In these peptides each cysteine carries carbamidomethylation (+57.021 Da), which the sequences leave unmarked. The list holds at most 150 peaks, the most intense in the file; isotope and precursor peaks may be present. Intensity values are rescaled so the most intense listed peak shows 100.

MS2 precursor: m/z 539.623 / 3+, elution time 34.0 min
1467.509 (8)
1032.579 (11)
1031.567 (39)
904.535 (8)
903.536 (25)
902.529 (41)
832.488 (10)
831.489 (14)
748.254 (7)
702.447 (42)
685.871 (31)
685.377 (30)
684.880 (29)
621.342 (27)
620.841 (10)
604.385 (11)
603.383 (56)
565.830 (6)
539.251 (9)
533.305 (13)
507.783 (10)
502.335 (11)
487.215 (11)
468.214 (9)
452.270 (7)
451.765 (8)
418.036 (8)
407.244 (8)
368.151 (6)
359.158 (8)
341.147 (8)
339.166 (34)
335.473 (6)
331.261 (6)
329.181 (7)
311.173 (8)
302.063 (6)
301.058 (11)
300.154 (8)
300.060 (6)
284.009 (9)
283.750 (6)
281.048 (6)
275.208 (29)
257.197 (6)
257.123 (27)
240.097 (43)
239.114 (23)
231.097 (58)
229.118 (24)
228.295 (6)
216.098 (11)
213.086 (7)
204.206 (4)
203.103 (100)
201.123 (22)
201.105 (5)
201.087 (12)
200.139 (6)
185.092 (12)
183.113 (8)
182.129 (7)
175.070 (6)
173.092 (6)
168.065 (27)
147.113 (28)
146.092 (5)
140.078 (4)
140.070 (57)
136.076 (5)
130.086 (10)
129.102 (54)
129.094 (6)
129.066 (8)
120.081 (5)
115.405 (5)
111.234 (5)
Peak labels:
  147.11 y1
  275.21 y2
  502.34 y4
  603.38 y5
  702.45 y6
  831.49 y7
  902.53 y8
  451.77 y8^2
  1031.57 y9
  565.83 y10^2
  231.10 b2
  359.16 b3
  487.22 b4
  129.10 y1-H2O
  130.09 y1-NH3
  257.20 y2-H2O
  407.24 y7-H2O^2
  507.78 y9-NH3^2
  620.84 y11-H2O^2
  621.34 y11-NH3^2
  684.88 y12-H2O^2
  685.38 y12-NH3^2
  213.09 b2-H2O
  341.15 b3-H2O
  203.10 a2
  173.09 internal EA-CO
  183.11 internal VT-H2O
  201.09 internal EA
  201.12 internal VT
  216.10 internal TN
  229.12 internal VE
  257.12 internal QQ
  300.15 internal VEA
  311.17 internal TNI-H2O
  329.18 internal TNI
  452.27 y8^2 iso1
  604.39 y5 iso1
  832.49 y7 iso1
  903.54 y8 iso1
  904.54 y8 iso2
  1032.58 y9 iso1
Proposed peptide: TQ(deam)QQVEAEVTNIKK [probable, 90%]
Mods: deamidation on Q2
Calculated monoisotopic mass: 1615.8417 Da
Intensity explained: 67%
Taxon: Homo sapiens
Precursor neutral mass: 1615.847 Da

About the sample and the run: Species of origin: Homo sapiens. The proteins underwent trypsin digestion. Fragmented using HCD.